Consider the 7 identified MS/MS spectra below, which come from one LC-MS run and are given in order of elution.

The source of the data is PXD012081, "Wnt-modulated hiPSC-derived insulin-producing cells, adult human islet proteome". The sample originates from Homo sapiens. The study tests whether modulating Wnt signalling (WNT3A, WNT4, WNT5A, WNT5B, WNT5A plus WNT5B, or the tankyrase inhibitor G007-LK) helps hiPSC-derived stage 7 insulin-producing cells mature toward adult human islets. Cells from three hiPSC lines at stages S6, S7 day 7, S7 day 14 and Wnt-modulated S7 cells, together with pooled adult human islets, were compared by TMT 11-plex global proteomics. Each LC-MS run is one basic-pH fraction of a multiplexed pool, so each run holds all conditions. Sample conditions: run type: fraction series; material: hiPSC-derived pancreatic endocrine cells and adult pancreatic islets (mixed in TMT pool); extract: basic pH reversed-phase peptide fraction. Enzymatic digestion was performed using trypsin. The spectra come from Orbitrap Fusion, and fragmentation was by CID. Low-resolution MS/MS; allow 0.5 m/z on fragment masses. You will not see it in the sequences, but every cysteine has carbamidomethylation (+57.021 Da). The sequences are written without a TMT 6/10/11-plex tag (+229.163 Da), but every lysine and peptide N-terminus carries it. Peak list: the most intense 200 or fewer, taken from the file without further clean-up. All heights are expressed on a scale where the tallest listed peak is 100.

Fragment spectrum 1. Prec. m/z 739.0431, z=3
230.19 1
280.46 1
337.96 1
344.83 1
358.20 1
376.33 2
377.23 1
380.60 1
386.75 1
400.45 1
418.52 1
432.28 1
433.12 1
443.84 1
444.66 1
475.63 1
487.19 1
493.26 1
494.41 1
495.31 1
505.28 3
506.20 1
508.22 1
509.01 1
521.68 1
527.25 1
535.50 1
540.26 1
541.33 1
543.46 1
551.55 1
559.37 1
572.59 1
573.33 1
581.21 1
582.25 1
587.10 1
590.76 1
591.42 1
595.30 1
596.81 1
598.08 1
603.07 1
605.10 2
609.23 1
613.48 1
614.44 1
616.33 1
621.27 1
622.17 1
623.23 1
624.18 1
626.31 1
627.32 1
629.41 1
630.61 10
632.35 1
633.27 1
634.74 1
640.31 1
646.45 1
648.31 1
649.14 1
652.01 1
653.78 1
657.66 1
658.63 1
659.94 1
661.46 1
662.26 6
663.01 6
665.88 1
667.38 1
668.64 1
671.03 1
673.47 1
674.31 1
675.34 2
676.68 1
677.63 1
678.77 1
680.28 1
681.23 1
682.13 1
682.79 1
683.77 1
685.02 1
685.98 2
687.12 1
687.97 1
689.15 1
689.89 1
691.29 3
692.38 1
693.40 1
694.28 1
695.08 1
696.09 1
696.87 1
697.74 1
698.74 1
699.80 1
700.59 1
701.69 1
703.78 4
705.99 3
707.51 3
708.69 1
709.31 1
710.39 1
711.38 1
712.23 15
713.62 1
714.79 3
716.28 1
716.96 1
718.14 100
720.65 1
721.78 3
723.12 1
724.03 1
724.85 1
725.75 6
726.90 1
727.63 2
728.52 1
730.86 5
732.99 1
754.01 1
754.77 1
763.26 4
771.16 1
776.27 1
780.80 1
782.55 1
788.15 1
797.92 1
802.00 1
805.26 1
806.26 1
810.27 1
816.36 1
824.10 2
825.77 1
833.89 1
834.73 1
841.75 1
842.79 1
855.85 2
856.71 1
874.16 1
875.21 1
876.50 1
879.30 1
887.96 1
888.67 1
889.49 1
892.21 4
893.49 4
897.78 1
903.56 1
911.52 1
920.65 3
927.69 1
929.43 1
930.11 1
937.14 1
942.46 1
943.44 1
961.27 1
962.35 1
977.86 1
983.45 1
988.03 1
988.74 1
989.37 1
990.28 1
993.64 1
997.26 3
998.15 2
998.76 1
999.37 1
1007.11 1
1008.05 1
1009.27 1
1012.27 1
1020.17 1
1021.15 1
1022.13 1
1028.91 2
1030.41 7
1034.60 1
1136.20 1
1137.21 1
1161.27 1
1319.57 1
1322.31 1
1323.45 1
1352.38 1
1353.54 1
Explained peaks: b7++ 662.26 | b9++ 763.26 | b11++ 920.65 | b8++ 705.99 | y2 505.28 | y3 691.29 | y1 376.33 | b6++ 605.10 | y3 13C 692.38 | y2 13C 506.20 | y1 13C 377.23
Match: KM[Oxidation]ESEEDSNWEK
Conf.: fairly high, 90%

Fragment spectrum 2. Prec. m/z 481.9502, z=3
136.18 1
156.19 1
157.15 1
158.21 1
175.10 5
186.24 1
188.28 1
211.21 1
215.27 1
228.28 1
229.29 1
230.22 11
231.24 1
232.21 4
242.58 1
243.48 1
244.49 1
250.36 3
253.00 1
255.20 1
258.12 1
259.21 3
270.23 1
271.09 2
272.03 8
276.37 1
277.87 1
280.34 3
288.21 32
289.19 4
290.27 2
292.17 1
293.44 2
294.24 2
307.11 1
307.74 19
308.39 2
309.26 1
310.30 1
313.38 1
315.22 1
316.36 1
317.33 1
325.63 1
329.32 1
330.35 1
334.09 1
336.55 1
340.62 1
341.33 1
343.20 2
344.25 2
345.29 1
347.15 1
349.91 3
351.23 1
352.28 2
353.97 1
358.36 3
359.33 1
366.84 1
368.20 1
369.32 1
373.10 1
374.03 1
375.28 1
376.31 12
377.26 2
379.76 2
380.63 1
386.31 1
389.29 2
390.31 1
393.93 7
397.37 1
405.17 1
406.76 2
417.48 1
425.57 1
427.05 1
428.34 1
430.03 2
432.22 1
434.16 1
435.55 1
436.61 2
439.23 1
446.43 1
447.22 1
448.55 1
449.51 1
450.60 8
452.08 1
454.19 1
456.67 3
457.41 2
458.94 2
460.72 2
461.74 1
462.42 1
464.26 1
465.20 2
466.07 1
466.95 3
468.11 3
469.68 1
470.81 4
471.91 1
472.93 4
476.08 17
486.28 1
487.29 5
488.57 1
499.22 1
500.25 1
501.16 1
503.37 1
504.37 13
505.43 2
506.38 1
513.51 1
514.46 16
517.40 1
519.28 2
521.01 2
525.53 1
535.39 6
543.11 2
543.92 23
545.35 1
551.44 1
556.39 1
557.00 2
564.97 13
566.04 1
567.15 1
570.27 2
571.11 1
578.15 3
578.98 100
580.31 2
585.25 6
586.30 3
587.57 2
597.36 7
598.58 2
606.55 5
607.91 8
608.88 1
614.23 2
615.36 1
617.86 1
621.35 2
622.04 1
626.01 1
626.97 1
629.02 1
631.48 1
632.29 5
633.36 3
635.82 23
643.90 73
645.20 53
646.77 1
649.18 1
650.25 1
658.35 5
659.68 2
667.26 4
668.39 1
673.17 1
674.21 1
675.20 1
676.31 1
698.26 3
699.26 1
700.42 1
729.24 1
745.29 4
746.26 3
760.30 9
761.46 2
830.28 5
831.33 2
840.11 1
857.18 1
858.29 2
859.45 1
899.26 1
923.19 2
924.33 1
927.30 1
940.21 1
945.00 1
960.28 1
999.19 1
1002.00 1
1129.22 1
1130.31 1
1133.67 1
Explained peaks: b3++ 307.74 | p-H2O+++ 476.08 | y2 504.37 | y1 376.31 | b3-NH3 597.36 | y2-NH3 487.29 | b5++ 470.81 | y1-H2O 358.36 | b4++ 389.29 | y2 13C 505.43 | y1 13C 377.26 | y1-H2O 13C 359.33
Match: IRDYYQK
Conf.: fairly high, 90%

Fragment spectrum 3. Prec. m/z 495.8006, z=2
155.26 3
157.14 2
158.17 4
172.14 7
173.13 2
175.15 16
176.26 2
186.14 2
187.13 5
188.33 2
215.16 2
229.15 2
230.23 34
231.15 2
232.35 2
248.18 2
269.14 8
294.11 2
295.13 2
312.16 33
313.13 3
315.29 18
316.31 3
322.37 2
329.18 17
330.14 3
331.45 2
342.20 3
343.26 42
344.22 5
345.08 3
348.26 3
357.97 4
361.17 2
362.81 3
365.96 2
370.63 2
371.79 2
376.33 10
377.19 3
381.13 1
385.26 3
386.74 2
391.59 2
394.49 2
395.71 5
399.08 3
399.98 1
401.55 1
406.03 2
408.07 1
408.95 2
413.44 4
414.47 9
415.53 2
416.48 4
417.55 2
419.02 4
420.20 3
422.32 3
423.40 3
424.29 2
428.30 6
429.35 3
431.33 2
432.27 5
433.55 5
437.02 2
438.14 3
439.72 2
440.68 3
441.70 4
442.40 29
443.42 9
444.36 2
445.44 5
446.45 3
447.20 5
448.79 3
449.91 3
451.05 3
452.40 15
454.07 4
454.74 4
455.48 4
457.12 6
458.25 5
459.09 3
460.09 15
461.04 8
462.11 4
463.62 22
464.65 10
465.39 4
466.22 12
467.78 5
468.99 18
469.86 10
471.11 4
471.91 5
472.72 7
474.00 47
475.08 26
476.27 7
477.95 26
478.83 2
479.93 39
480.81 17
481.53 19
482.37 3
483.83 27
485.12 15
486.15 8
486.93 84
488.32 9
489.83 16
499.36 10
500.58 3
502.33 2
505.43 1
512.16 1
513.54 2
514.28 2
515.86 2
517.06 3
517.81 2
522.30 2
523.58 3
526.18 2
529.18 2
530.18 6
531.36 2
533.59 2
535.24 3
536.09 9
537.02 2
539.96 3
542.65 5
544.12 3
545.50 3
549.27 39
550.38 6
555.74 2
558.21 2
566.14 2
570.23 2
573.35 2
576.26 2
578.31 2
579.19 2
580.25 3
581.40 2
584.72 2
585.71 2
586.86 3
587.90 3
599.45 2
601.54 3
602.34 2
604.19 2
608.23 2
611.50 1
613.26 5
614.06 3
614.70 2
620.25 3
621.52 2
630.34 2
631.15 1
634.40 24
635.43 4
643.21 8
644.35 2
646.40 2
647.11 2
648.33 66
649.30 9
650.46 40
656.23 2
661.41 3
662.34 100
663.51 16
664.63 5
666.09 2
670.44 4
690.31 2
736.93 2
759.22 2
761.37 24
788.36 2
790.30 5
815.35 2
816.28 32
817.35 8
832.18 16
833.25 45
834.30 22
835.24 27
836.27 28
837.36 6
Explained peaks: b4 662.34 | p-H2O++ 486.93 | y6 648.33 | b1 343.26 | y5 549.27 | y3-NH3 312.16 | b2 442.40 | a4 634.40 | a1 315.29 | y3 329.18 | y1 175.15 | b4 13C 663.51 | b3 499.36 | y6 13C 649.30 | b2 13C 443.42 | y5 13C 550.38
Match: LVGYPGR
Conf.: fairly high, 85%

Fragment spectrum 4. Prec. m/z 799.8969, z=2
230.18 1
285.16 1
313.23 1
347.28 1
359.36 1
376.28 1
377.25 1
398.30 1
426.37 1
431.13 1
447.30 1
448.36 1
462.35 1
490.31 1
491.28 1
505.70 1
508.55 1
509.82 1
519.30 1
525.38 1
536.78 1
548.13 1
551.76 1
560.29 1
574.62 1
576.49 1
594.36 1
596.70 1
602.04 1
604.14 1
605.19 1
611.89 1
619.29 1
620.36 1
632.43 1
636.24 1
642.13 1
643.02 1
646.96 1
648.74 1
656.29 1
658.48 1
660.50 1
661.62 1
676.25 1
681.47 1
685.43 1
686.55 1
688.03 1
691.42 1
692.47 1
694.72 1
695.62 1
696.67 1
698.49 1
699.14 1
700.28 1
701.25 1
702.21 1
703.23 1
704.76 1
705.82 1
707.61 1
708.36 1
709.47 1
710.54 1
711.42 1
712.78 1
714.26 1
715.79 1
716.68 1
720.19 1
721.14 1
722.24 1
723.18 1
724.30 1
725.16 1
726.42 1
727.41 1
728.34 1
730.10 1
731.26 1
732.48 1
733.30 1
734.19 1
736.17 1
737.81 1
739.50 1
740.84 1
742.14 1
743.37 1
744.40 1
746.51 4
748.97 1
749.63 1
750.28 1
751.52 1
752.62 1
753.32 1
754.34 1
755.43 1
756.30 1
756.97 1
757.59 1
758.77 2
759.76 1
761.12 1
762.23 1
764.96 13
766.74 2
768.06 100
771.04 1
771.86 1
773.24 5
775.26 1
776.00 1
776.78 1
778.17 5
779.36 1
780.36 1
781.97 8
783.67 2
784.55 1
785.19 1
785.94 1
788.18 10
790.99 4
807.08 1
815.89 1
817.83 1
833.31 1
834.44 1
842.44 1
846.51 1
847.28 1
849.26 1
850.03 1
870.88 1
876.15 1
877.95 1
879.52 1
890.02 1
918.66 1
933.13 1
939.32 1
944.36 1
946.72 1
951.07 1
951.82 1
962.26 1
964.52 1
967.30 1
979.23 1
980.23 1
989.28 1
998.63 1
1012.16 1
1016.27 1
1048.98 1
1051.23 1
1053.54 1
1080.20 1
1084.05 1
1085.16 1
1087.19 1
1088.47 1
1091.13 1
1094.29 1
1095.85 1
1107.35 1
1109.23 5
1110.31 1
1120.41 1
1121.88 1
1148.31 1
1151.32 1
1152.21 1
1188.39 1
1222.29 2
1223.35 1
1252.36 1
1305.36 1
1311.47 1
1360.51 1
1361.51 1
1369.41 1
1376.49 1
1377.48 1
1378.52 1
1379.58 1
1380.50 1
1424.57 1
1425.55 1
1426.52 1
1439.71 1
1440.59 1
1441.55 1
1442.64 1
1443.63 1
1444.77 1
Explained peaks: y10 1109.23 | p-H2O++ 790.99 | y10 13C 1110.31
Match: M[Oxidation]LPYGCLATGDR
Conf.: fairly high, 90%

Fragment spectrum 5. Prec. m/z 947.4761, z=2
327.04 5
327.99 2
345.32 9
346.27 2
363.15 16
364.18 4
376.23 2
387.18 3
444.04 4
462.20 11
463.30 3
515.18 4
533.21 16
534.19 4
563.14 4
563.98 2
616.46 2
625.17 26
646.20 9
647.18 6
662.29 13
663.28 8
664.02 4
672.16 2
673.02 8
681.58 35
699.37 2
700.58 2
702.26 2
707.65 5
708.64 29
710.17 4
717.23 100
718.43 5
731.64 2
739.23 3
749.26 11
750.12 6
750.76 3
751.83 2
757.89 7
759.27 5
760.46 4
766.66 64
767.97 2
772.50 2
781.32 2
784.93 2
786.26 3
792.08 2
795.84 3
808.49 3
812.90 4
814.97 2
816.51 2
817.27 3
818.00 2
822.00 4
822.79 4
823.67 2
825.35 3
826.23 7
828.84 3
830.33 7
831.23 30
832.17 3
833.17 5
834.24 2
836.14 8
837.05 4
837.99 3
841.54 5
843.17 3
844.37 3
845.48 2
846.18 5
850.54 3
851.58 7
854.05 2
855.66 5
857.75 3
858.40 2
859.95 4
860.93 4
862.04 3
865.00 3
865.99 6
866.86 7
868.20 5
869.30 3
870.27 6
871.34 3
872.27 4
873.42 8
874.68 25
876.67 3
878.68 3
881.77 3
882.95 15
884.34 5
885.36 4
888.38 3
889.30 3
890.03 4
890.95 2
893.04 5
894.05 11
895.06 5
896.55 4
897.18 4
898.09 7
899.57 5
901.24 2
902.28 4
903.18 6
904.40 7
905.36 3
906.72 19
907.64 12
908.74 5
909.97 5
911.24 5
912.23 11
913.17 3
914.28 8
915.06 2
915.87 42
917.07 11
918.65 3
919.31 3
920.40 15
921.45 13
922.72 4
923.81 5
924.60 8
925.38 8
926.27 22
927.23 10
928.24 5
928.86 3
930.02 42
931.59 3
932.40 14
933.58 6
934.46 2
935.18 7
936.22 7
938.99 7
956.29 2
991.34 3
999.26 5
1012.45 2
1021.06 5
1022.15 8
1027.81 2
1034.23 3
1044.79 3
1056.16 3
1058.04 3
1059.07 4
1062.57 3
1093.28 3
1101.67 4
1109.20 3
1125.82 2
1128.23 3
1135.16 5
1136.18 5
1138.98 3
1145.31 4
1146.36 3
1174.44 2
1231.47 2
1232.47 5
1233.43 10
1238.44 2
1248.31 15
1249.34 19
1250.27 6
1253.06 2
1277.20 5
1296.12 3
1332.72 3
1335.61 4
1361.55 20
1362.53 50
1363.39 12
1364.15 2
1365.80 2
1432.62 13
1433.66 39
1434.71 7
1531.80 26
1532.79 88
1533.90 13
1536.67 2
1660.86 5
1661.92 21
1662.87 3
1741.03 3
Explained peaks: b13 1531.80 | b11 1361.55 | y3 363.15 | y5 533.21 | b4 662.29 | b12 1432.62 | y4 462.20 | b5 749.26 | y6 646.20 | y8 873.42 | b5 13C 750.12 | b14 1660.86 | y5-H2O 515.18 | y5 13C 534.19 | y3 13C 364.18 | b3 563.14 | y4 13C 463.30
Match: EGM[Oxidation]VSSGQNLLAVESQ
Conf.: fairly high, 90%

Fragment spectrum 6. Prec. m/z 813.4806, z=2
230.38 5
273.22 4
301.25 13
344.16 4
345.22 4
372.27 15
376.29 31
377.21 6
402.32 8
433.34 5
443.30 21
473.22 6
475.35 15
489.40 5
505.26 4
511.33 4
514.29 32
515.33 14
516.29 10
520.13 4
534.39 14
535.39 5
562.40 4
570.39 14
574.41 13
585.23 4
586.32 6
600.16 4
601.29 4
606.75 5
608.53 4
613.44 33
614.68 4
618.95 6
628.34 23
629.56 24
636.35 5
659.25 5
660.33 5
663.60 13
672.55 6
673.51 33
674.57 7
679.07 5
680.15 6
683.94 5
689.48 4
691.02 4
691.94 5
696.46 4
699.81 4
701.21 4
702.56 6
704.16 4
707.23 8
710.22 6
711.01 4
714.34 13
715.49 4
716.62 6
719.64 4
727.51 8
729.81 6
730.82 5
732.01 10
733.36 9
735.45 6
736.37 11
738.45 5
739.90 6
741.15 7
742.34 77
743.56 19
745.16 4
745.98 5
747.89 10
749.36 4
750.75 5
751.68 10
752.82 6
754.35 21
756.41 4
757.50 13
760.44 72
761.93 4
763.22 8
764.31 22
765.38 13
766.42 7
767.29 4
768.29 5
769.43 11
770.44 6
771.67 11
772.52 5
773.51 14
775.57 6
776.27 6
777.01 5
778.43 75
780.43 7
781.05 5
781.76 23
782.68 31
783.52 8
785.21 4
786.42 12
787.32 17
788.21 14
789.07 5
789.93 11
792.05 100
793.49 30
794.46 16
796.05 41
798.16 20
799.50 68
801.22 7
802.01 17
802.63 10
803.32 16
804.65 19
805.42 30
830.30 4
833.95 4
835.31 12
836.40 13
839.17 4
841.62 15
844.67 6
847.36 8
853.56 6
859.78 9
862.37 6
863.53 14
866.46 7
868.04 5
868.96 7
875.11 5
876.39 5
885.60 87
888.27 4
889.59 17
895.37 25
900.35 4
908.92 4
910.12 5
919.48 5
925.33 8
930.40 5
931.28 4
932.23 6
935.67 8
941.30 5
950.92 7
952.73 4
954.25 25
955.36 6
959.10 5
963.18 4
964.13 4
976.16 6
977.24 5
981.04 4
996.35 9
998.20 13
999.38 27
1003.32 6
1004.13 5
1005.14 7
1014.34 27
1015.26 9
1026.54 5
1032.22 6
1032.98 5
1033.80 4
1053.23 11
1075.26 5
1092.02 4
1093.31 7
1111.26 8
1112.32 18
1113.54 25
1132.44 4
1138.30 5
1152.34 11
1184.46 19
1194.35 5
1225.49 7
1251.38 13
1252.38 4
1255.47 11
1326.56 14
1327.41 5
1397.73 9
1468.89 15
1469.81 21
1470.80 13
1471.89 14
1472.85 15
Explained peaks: y1 376.29 | p-NH3++ 805.42 | b4 628.34 | y5 764.31 | p-H2O++ 804.65 | y3 534.39 | b5-H2O 773.51 | b1 301.25 | y10++ or y4 663.60 | y5 13C 765.38 | y6 835.31 | b2 402.32 | b6 862.37 | y1 13C 377.21 | y2 433.34 | y3 13C 535.39 | a1 273.22
Match: ATILYATETGK
Conf.: fairly high, 90%

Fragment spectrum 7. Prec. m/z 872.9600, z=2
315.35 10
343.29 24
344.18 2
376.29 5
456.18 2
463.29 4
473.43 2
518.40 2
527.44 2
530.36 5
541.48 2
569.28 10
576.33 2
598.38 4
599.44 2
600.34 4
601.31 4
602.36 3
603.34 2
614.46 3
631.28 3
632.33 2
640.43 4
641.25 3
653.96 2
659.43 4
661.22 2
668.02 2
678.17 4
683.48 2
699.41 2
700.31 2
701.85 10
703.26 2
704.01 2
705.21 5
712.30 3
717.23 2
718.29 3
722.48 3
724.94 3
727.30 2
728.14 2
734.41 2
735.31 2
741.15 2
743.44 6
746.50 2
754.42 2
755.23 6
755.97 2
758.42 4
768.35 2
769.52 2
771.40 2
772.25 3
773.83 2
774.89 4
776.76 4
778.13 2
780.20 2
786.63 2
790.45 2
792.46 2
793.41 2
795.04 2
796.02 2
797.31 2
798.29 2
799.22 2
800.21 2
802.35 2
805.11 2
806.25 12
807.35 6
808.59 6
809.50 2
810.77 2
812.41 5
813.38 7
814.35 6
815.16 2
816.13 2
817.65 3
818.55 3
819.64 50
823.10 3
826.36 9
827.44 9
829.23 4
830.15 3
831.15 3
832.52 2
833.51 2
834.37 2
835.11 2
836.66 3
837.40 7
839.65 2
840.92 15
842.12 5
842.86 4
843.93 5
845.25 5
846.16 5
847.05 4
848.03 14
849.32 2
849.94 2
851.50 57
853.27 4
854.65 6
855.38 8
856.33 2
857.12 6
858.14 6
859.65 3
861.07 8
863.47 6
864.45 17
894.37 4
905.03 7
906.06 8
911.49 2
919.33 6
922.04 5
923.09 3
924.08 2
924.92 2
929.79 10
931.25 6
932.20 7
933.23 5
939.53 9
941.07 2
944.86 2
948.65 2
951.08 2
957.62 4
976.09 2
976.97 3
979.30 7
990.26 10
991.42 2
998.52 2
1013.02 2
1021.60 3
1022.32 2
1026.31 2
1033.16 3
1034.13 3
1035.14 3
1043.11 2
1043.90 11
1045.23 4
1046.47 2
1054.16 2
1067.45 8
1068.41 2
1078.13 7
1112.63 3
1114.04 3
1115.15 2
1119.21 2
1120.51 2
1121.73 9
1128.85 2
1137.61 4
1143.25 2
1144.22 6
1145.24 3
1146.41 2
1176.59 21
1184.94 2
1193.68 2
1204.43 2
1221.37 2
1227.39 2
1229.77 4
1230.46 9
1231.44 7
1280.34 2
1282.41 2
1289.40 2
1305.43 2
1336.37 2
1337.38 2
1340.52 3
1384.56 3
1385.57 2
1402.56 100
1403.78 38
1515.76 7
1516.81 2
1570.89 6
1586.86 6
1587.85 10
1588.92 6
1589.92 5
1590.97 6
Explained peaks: y12 1402.56 | b1 343.29 | y10 1176.59 | y6 806.25 | y12++ 701.85 | y8 990.26 | a1 315.35 | b3 569.28 | b6 826.36 | b7 939.53 | b8 1067.45 | y7 919.33 | y6 13C 807.35 | y5 678.17 | a4 598.38 | y12-H2O 1384.56 | y8 13C 991.42 | b8 13C 1068.41
Match: LPEGEALQCLTER
Conf.: high, 99%